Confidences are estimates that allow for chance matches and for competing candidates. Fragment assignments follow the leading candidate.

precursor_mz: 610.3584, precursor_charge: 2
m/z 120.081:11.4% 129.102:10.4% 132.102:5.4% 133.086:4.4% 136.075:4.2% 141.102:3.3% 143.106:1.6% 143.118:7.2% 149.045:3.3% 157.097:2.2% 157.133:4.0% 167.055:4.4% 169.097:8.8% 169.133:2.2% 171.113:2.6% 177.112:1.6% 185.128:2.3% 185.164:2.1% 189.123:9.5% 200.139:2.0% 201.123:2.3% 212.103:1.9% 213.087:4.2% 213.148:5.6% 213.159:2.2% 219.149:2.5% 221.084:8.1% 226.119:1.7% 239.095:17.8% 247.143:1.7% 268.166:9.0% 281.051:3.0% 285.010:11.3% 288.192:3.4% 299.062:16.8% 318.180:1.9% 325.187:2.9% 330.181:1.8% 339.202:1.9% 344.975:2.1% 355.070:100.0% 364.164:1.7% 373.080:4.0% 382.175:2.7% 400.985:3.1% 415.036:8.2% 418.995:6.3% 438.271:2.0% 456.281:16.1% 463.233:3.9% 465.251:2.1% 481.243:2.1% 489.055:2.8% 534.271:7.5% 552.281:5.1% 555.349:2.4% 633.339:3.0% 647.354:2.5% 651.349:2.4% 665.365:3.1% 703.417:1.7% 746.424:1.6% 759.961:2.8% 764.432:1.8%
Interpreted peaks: 120.081 Imm-F | 132.102 y1 | 171.113 y2-H2O | 189.123 y2 | 201.123 b2 | 288.192 y3 | 330.181 b3-H2O | 456.281 y5 | 555.349 y6 | 647.354 b6-H2O | 665.365 b6 | 746.424 b7-H2O | 764.432 b7
Possible peptides:
1) LSFFVAVPAVGL - 99%
Theoretical neutral mass: 1218.7012 Da
Mass error: +0.8 ppm
Intensity explained: 17%
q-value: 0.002
Organism: Drosophila melanogaster
Measured neutral mass: 1218.702 Da
Cleavage: one end was not made by the enzyme
Residues whose order the peaks leave open: L1-S2, F3-A6, P8-A9

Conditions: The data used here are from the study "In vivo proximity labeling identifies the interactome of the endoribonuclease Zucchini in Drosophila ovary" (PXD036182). The sample was taken from Drosophila melanogaster. Recorded for this sample: material: ovary; genotype: transgenic Zucchini-TurboID; treatment: bait: Zucchini-TurboID; extract: streptavidin-enriched biotinylated peptides. The peptides come from proteins digested with trypsin. These are HCD spectra acquired on Orbitrap Eclipse.